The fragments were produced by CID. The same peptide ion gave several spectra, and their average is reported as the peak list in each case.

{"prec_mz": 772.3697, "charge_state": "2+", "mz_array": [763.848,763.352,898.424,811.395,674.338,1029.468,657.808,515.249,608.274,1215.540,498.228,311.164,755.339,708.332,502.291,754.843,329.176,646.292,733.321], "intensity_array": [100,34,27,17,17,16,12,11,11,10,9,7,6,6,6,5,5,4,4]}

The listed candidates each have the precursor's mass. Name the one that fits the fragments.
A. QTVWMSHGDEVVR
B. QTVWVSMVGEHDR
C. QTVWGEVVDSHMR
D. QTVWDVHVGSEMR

A: QTVWMSHGDEVVR. Matching b and y ions: 13 for A, 7 for B, 7 for C and 7 for D.

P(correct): 0.99
Fragment annotation:
763.85: precursor-17(2+)
763.35: precursor-18(2+)
898.42: y8
811.40: y7
674.34: y6
1029.47: y9
657.81: y11(2+)
515.25: b4
608.27: y10(2+)
1215.54: y10
498.23: b4-17
311.16: b3-18
708.33: y12(2+)
502.29: y4
329.18: b3
646.29: b5
733.32: b6